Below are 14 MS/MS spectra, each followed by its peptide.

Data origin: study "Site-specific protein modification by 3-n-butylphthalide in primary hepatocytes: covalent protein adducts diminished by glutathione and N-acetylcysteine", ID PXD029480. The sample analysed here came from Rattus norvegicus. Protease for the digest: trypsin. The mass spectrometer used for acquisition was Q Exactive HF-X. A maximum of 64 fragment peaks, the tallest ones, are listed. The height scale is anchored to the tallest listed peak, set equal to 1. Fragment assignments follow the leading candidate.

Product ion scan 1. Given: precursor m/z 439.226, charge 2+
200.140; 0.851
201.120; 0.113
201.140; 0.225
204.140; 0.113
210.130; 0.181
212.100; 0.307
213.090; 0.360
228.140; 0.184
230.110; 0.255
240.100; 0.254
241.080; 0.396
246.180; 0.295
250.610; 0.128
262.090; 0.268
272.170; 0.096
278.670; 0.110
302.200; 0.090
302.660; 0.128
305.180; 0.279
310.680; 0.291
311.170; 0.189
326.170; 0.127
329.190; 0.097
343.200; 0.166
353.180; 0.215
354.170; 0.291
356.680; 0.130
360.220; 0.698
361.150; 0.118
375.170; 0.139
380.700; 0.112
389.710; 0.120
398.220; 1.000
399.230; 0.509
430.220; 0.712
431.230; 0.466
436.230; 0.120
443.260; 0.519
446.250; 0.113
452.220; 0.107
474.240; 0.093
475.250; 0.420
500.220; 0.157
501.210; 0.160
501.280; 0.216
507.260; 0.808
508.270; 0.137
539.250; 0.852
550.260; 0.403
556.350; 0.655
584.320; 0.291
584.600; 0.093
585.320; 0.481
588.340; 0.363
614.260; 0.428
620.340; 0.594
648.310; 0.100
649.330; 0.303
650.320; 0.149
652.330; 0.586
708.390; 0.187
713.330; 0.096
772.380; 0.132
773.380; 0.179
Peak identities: 246.180 y(2)+ | 360.220 y(3)+ | 507.260 y(4)+ | 620.340 y(5)+ | 310.680 y(5)++ | 443.260 y(4)-CH4SO+ | 240.100 b(2)-H2O+ | 241.080 b(2)-NH3+ | 353.180 b(3)-H2O+ | 354.170 b(3)-NH3+ | 500.220 b(4)-H2O+ | 501.210 b(4)-NH3+ | 614.260 b(5)-H2O+ | 713.330 b(6)-H2O+ | 230.110 a(2)+ | 343.200 a(3)+ | 430.220 p-H2O++ | 361.150 int. M(ox)NV | 375.170 int. LM(ox)N
Top candidate: QELM(ox)NVK, 0.98
Modifications: oxidation on M4
Formula: C36H64N10O13S
Share of listed intensity explained: 35%

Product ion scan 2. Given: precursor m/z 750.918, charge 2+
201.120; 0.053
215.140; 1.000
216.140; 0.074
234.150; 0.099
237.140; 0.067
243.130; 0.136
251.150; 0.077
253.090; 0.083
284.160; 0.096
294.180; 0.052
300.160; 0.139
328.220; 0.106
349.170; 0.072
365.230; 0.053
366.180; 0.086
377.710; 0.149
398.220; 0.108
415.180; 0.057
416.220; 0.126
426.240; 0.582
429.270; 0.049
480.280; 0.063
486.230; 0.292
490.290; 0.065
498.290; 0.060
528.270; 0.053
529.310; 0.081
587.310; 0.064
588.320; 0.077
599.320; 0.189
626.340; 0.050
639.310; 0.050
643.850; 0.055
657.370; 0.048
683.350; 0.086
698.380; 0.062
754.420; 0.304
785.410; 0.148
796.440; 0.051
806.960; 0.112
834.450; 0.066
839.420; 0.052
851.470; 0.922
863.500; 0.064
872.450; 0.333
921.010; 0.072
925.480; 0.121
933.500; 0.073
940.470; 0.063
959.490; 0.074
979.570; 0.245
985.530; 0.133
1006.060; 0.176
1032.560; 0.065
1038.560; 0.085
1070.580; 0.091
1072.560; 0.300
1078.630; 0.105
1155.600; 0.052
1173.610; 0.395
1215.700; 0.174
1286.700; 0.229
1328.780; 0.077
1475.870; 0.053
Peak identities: 349.170 y(3)+ | 486.230 y(4)+ | 599.320 y(5)+ | 698.380 y(6)+ | 785.410 y(7)+ | 872.450 y(8)+ | 985.530 y(9)+ | 1072.560 y(10)+ | 1173.610 y(11)+ | 587.310 y(11)++ | 1286.700 y(12)+ | 643.850 y(12)++ | 215.140 b(2)+ | 328.220 b(3)+ | 429.270 b(4)+ | 528.270 y(10)-NH3++ | 1155.600 y(11)-H2O+ | 498.290 b(5)-H2O+
Top candidate: TIITSLSSVLHDSK, 0.99
Modifications: none
Formula: C65H113N17O23
Share of listed intensity explained: 39%

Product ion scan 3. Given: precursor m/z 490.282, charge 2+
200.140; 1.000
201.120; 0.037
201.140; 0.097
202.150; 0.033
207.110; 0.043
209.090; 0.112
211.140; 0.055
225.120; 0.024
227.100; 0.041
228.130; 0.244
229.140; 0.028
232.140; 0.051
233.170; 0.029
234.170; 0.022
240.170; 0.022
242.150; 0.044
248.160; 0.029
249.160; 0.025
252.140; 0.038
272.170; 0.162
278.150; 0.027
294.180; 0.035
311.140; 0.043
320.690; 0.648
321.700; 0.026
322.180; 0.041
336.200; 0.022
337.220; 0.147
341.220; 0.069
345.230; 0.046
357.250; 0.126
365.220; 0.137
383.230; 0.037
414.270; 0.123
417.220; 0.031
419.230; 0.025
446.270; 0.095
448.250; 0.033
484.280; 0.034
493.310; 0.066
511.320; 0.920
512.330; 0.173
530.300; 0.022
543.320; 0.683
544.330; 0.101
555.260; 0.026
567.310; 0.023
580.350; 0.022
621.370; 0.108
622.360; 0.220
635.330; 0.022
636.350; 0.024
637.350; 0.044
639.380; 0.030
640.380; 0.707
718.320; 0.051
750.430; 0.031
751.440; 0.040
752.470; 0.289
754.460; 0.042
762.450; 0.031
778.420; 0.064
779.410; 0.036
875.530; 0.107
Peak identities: 232.140 y(2)+ | 345.230 y(3)+ | 446.270 y(4)+ | 543.320 y(5)+ | 272.170 y(5)++ | 640.380 y(6)+ | 320.690 y(6)++ | 227.100 b(2)+ | 635.330 b(6)+ | 622.360 y(6)-H2O+ | 209.090 b(2)-H2O+ | 322.180 b(3)-H2O+ | 419.230 b(4)-H2O+
Top candidate: EPLPPTIGR, 0.99
Modifications: none
Formula: C44H74N12O13
Share of listed intensity explained: 37%

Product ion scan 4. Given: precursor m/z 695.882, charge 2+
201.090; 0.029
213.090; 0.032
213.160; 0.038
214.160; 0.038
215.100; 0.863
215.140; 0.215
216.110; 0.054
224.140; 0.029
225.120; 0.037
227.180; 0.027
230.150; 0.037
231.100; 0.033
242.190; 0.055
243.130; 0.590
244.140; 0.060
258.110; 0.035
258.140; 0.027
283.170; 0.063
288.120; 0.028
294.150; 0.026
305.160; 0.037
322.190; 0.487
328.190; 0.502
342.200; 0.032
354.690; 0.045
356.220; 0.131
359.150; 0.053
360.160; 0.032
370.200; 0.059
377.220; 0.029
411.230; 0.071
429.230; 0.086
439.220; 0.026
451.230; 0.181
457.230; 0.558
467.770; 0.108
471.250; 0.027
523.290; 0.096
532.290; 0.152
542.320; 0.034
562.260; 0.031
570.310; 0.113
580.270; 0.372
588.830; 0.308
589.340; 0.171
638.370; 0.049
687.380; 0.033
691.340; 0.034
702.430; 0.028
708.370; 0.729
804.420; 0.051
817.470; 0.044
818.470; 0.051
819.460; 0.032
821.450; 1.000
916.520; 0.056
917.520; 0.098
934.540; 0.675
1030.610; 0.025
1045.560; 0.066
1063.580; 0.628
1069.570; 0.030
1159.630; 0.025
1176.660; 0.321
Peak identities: 322.190 y(2)+ | 451.230 y(3)+ | 580.270 y(4)+ | 708.370 y(5)+ | 354.690 y(5)++ | 821.450 y(6)+ | 411.230 y(6)++ | 934.540 y(7)+ | 467.770 y(7)++ | 1063.580 y(8)+ | 532.290 y(8)++ | 1176.660 y(9)+ | 588.830 y(9)++ | 638.370 y(10)++ | 215.100 b(2)+ | 328.190 b(3)+ | 457.230 b(4)+ | 570.310 b(5)+ | 1069.570 b(9)+ | 305.160 y(2)-NH3+ | 562.260 y(4)-H2O+ | 691.340 y(5)-NH3+ | 804.420 y(6)-NH3+ | 916.520 y(7)-H2O+ | 917.520 y(7)-NH3+ | 1045.560 y(8)-H2O+ | 523.290 y(8)-H2O++ | 1159.630 y(9)-NH3+ | 439.220 b(4)-H2O+ | 542.320 a(5)+ | 687.380 p-NH3++ | 213.160 int. VL | 342.200 int. VLE | 356.220 int. LEI
Top candidate: DVLEILKEEFR, 0.99
Modifications: none
Formula: C63H103N15O20
Share of listed intensity explained: 80%

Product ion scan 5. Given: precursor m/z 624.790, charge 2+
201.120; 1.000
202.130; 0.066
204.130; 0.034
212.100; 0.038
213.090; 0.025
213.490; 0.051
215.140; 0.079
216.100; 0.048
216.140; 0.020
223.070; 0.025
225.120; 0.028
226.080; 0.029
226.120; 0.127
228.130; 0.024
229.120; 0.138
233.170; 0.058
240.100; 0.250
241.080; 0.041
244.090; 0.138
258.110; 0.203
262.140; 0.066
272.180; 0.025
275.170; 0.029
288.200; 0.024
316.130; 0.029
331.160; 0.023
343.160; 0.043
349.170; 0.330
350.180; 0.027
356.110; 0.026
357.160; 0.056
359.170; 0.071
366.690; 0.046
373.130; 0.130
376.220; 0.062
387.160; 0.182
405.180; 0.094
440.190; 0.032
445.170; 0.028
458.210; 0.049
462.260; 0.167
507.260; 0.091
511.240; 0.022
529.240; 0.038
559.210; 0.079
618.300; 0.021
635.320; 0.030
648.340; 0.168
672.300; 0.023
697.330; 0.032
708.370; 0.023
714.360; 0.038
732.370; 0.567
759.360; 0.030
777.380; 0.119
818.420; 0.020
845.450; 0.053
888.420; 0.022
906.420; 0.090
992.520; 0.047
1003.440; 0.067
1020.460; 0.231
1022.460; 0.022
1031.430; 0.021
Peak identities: 262.140 y(2)+ | 349.170 y(3)+ | 462.260 y(4)+ | 648.340 y(5)+ | 777.380 y(6)+ | 906.420 y(7)+ | 1020.460 y(8)+ | 229.120 b(2)+ | 343.160 b(3)+ | 331.160 y(3)-H2O+ | 759.360 y(6)-H2O+ | 888.420 y(7)-H2O+ | 1003.440 y(8)-NH3+ | 201.120 a(2)+ | 316.130 int. EW | 445.170 int. EEW
Top candidate: DINEEWISDK, 0.99
Modifications: none
Formula: C54H81N13O21
Share of listed intensity explained: 44%

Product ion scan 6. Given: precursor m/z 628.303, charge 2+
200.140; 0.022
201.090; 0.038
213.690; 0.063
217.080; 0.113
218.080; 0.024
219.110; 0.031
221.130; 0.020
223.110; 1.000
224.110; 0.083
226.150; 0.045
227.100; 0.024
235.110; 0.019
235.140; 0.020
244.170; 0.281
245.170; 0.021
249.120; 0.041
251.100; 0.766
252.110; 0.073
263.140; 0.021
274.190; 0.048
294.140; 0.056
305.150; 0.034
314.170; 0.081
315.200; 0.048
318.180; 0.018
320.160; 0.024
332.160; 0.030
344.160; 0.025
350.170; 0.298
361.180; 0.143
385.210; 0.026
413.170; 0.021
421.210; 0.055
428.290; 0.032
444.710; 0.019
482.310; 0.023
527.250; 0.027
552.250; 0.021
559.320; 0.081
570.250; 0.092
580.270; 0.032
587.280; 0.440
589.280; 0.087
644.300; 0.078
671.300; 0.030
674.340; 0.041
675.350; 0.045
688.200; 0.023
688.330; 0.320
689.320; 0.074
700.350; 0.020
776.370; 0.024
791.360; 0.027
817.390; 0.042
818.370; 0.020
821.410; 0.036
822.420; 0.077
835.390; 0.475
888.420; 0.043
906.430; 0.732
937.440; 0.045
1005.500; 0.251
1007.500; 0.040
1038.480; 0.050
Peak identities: 361.180 y(3)+ | 587.280 y(5)+ | 294.140 y(5)++ | 688.330 y(6)+ | 835.390 y(7)+ | 906.430 y(8)+ | 1005.500 y(9)+ | 251.100 b(2)+ | 350.170 b(3)+ | 421.210 b(4)+ | 344.160 y(3)-NH3+ | 570.250 y(5)-NH3+ | 671.300 y(6)-NH3+ | 817.390 y(7)-H2O+ | 818.370 y(7)-NH3+ | 888.420 y(8)-H2O+ | 444.710 y(8)-H2O++ | 332.160 b(3)-H2O+ | 223.110 a(2)+ | 219.110 int. AF | 227.100 int. PE | 263.140 int. YV | 318.180 int. VAF | 320.160 int. AFT
Top candidate: SYVAFTPEGER, 0.99
Modifications: none
Formula: C56H82N14O19
Share of listed intensity explained: 71%

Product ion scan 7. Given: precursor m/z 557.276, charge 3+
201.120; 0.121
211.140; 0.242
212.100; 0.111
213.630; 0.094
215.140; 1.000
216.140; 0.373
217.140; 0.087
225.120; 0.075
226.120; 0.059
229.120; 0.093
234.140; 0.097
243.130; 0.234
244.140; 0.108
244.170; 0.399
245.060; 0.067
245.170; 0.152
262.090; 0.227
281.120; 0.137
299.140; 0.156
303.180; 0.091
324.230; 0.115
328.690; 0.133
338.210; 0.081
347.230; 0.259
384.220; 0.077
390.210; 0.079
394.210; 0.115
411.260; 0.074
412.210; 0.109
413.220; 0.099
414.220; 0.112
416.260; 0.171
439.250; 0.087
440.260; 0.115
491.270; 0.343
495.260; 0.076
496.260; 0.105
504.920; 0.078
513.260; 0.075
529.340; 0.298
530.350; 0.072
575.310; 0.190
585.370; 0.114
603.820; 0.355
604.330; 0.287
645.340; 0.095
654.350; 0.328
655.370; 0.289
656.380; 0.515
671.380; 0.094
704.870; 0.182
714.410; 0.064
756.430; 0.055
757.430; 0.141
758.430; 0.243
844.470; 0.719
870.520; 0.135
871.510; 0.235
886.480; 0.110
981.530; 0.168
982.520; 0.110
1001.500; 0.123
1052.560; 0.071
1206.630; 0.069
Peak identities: 303.180 y(2)+ | 416.260 y(3)+ | 529.340 y(4)+ | 844.470 y(6)+ | 981.530 y(7)+ | 491.270 y(7)++ | 1052.560 y(8)+ | 575.310 y(9)++ | 1206.630 y(10)+ | 603.820 y(10)++ | 654.350 y(11)++ | 704.870 y(12)++ | 262.090 b(2)+ | 414.220 y(6)-NH3++ | 645.340 y(11)-H2O++ | 245.060 b(2)-NH3+ | 226.120 int. GPA
Top candidate: NM(ox)TTGPAHWELLQR, 0.99
Modifications: oxidation on M2
Formula: C72H112N22O22S
Share of listed intensity explained: 31%

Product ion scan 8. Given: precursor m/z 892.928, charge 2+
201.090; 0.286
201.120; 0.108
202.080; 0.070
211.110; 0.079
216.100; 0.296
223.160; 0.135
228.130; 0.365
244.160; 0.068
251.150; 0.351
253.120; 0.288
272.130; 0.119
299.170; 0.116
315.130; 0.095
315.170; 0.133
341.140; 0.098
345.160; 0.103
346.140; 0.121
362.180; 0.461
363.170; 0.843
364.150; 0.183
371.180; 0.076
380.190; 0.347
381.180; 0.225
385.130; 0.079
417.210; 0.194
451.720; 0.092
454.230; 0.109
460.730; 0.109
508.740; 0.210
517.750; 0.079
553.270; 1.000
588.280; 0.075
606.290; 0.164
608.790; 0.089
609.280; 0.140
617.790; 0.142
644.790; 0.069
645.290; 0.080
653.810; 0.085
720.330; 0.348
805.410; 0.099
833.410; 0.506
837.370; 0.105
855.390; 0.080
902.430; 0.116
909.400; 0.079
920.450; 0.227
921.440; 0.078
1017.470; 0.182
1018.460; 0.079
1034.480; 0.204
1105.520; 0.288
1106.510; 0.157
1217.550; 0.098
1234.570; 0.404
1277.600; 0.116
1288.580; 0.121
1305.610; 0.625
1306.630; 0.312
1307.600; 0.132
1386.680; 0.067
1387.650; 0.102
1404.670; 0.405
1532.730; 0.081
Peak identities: 253.120 y(2)+ | 381.180 y(3)+ | 251.150 b(2)+ | 380.190 b(3)+ | 606.290 b(5)+ | 720.330 b(6)+ | 833.410 b(7)+ | 920.450 b(8)+ | 460.730 b(8)++ | 1034.480 b(9)+ | 517.750 b(9)++ | 1105.520 b(10)+ | 553.270 b(10)++ | 1234.570 b(11)+ | 617.790 b(11)++ | 1305.610 b(12)+ | 1404.670 b(13)+ | 1532.730 b(14)+ | 363.170 y(3)-H2O+ | 364.150 y(3)-NH3+ | 362.180 b(3)-H2O+ | 588.280 b(5)-H2O+ | 902.430 b(8)-H2O+ | 451.720 b(8)-H2O++ | 1017.470 b(9)-NH3+ | 508.740 b(9)-H2O++ | 1217.550 b(11)-NH3+ | 608.790 b(11)-H2O++ | 609.280 b(11)-NH3++ | 1288.580 b(12)-NH3+ | 644.790 b(12)-NH3++ | 1386.680 b(13)-H2O+ | 1387.650 b(13)-NH3+ | 216.100 int. QS | 299.170 int. AVQ | 315.130 int. NAE | 454.230 int. PENL | 645.290 b(12)-NH3++ 13C
Top candidate: HLEPENLSNAEAVQSF, 0.99
Modifications: none
Formula: C77H117N21O28
Share of listed intensity explained: 74%

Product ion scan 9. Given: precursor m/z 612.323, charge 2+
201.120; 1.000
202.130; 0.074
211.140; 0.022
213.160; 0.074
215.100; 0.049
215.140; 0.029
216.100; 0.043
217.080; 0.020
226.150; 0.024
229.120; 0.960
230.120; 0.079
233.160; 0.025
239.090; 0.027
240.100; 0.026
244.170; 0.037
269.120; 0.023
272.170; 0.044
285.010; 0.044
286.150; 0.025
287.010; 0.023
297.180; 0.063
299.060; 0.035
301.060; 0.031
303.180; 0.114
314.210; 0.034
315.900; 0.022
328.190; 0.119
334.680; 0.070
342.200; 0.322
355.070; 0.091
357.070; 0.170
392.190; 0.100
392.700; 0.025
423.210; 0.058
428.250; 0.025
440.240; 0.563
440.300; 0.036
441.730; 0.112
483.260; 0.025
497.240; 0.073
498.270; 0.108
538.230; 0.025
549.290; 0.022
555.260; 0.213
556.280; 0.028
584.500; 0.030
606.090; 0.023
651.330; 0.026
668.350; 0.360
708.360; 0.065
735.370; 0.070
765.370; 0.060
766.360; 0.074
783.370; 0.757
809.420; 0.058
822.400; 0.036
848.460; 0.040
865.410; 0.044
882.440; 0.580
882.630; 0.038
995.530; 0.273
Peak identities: 303.180 y(2)+ | 440.240 y(3)+ | 555.260 y(4)+ | 668.350 y(5)+ | 334.680 y(5)++ | 783.370 y(6)+ | 392.190 y(6)++ | 882.440 y(7)+ | 441.730 y(7)++ | 995.530 y(8)+ | 498.270 y(8)++ | 229.120 b(2)+ | 342.200 b(3)+ | 286.150 y(2)-NH3+ | 423.210 y(3)-NH3+ | 538.230 y(4)-NH3+ | 651.330 y(5)-NH3+ | 765.370 y(6)-H2O+ | 766.360 y(6)-NH3+ | 865.410 y(7)-NH3+ | 201.120 a(2)+ | 314.210 a(3)+ | 213.160 int. LV | 328.190 int. LVD
Top candidate: DLLVDLDHQR, 0.99
Modifications: none
Formula: C52H86N16O18
Share of listed intensity explained: 79%

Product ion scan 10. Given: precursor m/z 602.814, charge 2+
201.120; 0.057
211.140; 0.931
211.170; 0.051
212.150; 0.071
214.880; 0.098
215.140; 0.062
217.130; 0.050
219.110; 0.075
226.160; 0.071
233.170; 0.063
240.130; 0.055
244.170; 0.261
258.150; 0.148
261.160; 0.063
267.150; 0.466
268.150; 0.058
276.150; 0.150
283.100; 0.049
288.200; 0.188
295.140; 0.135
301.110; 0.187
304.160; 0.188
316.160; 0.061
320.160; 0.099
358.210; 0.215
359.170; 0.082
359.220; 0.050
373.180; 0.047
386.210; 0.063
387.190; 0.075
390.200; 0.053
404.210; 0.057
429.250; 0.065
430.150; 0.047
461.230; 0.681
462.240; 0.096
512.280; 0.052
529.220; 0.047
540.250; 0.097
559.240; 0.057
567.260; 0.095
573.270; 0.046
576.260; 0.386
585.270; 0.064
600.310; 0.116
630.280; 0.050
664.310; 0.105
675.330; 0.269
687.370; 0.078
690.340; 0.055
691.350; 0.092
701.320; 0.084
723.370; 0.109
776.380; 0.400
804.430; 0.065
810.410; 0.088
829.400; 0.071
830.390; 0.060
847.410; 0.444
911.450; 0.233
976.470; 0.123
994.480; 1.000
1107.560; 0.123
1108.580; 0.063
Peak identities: 276.150 y(2)+ | 404.210 y(3)+ | 461.230 y(4)+ | 576.260 y(5)+ | 675.330 y(6)+ | 776.380 y(7)+ | 847.410 y(8)+ | 994.480 y(9)+ | 1107.560 y(10)+ | 211.140 b(2)+ | 358.210 b(3)+ | 429.250 b(4)+ | 258.150 y(2)-H2O+ | 386.210 y(3)-H2O+ | 387.190 y(3)-NH3+ | 559.240 y(5)-NH3+ | 829.400 y(8)-H2O+ | 830.390 y(8)-NH3+ | 976.470 y(9)-H2O+ | 512.280 b(5)-H2O+ | 911.450 b(9)-H2O+ | 201.120 int. TV | 219.110 int. FA | 261.160 int. IF | 301.110 int. DGQ | 320.160 int. FAT
Top candidate: PIFATVDGQEK, 0.99
Modifications: none
Formula: C54H85N13O18
Share of listed intensity explained: 63%

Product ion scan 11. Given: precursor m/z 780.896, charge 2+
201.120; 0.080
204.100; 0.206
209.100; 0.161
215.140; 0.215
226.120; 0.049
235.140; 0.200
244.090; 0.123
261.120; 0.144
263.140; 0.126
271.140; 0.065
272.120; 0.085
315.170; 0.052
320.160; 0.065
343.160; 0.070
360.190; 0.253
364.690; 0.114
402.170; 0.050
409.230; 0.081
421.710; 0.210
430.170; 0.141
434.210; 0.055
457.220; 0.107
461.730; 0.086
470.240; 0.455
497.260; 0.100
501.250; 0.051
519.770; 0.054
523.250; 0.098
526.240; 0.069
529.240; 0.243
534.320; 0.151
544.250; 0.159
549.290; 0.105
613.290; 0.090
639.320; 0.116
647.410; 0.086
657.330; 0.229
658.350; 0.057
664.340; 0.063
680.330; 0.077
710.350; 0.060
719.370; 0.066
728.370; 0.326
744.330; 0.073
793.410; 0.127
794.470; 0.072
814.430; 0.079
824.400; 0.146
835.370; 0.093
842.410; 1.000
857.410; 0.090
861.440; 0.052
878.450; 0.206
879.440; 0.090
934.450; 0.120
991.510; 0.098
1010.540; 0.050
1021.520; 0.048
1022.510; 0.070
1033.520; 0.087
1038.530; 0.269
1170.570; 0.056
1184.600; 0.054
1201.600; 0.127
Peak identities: 204.100 y(2)+ | 261.120 y(3)+ | 360.190 y(4)+ | 523.250 y(5)+ | 719.370 y(7)+ | 209.100 b(2)+ | 457.220 b(4)+ | 544.250 b(5)+ | 657.330 b(6)+ | 728.370 b(7)+ | 364.690 b(7)++ | 842.410 b(8)+ | 421.710 b(8)++ | 470.240 b(9)++ | 1038.530 b(10)+ | 519.770 b(10)++ | 1201.600 b(11)+ | 244.090 y(3)-NH3+ | 343.160 y(4)-NH3+ | 526.240 b(5)-H2O+ | 639.320 b(6)-H2O+ | 710.350 b(7)-H2O+ | 824.400 b(8)-H2O+ | 461.730 b(9)-NH3++ | 1021.520 b(10)-NH3+ | 1010.540 a(10)+ | 263.140 int. VY | 271.140 int. VGN | 320.160 int. ATF
Top candidate: HATFSIANPVYVGNA, 0.99
Modifications: none
Formula: C71H105N19O21
Share of listed intensity explained: 60%

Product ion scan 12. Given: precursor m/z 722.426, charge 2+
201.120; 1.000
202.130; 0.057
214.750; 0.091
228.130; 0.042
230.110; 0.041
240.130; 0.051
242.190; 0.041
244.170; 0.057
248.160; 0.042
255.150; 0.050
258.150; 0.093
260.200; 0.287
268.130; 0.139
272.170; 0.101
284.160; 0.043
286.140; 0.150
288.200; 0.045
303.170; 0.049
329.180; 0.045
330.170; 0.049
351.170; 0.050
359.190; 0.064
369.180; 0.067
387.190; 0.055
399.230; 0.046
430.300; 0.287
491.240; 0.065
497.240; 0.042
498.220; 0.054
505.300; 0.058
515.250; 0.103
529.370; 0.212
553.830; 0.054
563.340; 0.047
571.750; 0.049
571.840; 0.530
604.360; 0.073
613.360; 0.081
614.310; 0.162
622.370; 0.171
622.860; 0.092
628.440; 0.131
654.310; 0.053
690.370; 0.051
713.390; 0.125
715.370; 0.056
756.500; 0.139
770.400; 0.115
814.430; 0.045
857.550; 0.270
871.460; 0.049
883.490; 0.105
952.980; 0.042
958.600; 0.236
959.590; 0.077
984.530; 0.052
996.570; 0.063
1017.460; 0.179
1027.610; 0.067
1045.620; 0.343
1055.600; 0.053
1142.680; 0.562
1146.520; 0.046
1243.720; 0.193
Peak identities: 260.200 y(2)+ | 430.300 y(4)+ | 529.370 y(5)+ | 628.440 y(6)+ | 756.500 y(7)+ | 857.550 y(8)+ | 958.600 y(9)+ | 1045.620 y(10)+ | 1142.680 y(11)+ | 571.840 y(11)++ | 1243.720 y(12)+ | 622.370 y(12)++ | 201.120 b(2)+ | 399.230 b(4)+ | 1027.610 y(10)-H2O+ | 563.340 y(11)-NH3++ | 613.360 y(12)-H2O++ | 284.160 b(3)-H2O+ | 268.130 int. TPS-H2O | 286.140 int. TPS | 329.180 int. TQV | 387.190 int. TPST | 515.250 int. PSTTQ
Top candidate: TVTPSTTQVVGILK, 0.99
Modifications: none
Formula: C64H114N16O21
Share of listed intensity explained: 65%

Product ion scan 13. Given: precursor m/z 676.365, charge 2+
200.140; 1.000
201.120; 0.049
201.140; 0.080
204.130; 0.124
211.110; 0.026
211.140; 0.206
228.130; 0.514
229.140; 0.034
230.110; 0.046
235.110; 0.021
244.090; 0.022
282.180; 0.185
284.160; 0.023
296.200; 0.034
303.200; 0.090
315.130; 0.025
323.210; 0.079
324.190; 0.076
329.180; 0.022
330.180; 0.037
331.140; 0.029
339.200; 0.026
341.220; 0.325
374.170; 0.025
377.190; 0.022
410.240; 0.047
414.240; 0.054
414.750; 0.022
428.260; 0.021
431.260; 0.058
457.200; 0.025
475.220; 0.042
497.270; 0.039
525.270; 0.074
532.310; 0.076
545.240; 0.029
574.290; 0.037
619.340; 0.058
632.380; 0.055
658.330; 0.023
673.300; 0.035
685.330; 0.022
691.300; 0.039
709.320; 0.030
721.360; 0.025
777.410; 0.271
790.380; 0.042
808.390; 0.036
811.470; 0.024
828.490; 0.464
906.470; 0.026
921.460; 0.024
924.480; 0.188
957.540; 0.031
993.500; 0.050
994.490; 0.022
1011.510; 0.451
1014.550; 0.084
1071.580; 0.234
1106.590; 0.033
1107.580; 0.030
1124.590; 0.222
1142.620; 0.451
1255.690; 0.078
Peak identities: 303.200 y(3)+ | 431.260 y(4)+ | 532.310 y(5)+ | 619.340 y(6)+ | 777.410 y(8)+ | 924.480 y(9)+ | 1011.510 y(10)+ | 1124.590 y(11)+ | 228.130 b(2)+ | 341.220 b(3)+ | 921.460 b(9)+ | 414.240 y(4)-NH3+ | 906.470 y(9)-H2O+ | 993.500 y(10)-H2O+ | 994.490 y(10)-NH3+ | 1106.590 y(11)-H2O+ | 1107.580 y(11)-NH3+ | 211.110 b(2)-NH3+ | 323.210 b(3)-H2O+ | 324.190 b(3)-NH3+ | 410.240 b(4)-H2O+ | 200.140 a(2)+ | 329.180 int. TQV
Top candidate: NLLSFTGSTQVGK, 0.99
Modifications: none
Formula: C59H98N16O20
Share of listed intensity explained: 56%

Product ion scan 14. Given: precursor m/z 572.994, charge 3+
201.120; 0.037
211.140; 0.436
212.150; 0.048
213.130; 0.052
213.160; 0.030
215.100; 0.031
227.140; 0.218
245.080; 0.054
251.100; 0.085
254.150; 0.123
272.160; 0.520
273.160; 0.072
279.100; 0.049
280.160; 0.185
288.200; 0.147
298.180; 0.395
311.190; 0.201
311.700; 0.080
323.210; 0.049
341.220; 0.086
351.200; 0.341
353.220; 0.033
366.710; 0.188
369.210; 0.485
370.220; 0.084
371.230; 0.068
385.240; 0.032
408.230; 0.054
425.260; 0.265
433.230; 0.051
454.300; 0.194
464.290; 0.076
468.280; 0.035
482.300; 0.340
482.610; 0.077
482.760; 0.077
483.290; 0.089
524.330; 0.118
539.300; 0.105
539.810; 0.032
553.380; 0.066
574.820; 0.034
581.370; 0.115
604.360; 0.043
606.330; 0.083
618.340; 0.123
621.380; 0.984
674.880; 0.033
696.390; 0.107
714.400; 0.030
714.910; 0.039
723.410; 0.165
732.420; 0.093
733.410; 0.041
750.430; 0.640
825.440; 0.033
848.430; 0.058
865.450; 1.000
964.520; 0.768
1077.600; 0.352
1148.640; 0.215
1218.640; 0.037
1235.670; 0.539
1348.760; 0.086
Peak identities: 288.200 y(2)+ | 425.260 y(3)+ | 524.330 y(4)+ | 621.380 y(5)+ | 311.190 y(5)++ | 750.430 y(6)+ | 865.450 y(7)+ | 433.230 y(7)++ | 964.520 y(8)+ | 482.760 y(8)++ | 1077.600 y(9)+ | 539.300 y(9)++ | 1148.640 y(10)+ | 574.820 y(10)++ | 1235.670 y(11)+ | 618.340 y(11)++ | 1348.760 y(12)+ | 674.880 y(12)++ | 723.410 y(13)++ | 482.610 y(13)+++ | 272.160 b(3)+ | 369.210 b(4)+ | 482.300 b(5)+ | 408.230 y(3)-NH3+ | 604.360 y(5)-NH3+ | 732.420 y(6)-H2O+ | 733.410 y(6)-NH3+ | 366.710 y(6)-H2O++ | 848.430 y(7)-NH3+ | 1218.640 y(11)-NH3+ | 714.400 y(13)-H2O++ | 254.150 b(3)-H2O+ | 351.200 b(4)-H2O+ | 464.290 b(5)-H2O+ | 341.220 a(4)+ | 454.300 a(5)+ | 213.160 int. LV | 215.100 int. VD | 371.230 int. SALV
Top candidate: TAVPLSALVDEPVHIR, 0.99
Modifications: none
Formula: C77H129N21O23
Share of listed intensity explained: 78%